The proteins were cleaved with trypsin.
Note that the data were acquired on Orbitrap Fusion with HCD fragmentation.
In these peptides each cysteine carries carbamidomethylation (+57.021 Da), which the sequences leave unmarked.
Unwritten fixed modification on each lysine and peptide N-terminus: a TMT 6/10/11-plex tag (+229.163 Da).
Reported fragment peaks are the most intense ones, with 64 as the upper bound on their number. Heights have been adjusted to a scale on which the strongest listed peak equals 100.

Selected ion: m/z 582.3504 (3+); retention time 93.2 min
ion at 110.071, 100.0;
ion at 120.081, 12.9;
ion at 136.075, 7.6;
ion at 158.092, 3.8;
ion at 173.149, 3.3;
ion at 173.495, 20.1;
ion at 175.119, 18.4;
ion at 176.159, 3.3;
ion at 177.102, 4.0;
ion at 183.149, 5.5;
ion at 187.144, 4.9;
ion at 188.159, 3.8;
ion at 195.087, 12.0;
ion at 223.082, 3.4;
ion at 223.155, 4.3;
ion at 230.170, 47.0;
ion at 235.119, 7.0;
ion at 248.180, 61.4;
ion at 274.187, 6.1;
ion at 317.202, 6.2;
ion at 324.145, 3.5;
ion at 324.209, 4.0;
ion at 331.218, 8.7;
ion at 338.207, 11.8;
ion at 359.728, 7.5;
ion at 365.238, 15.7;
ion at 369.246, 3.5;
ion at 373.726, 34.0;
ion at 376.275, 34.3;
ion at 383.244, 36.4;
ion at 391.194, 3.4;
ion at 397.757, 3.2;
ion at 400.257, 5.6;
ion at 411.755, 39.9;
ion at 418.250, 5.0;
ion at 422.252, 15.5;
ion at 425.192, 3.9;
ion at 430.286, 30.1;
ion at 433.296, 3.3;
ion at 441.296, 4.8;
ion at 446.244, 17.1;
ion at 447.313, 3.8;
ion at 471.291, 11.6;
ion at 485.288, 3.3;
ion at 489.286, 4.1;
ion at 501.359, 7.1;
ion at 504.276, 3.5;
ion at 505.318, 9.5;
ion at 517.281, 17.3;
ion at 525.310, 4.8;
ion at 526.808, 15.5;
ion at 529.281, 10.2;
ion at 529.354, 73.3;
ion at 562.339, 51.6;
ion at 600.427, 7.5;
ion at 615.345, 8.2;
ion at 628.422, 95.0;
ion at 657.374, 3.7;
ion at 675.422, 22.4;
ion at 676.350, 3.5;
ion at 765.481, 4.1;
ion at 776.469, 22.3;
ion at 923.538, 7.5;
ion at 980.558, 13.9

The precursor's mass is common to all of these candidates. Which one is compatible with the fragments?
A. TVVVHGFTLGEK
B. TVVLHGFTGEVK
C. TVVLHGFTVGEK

Result: A, TVVVHGFTLGEK.

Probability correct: 0.99
Ion assignments: {"110.07": "imm H", "120.08": "imm F", "195.09": "int. HG", "230.17": "cleaved tag", "331.22": "b1", "376.28": "y1", "383.24": "b5 2+", "411.76": "b6 2+", "430.29": "b2", "485.29": "b7 2+", "501.36": "a3", "505.32": "y2", "526.81": "b8-H2O 2+", "529.35": "b3", "562.34": "y3", "600.43": "a4", "628.42": "b4", "675.42": "y4", "765.48": "b5", "776.47": "y5", "923.54": "y6", "980.56": "y7"}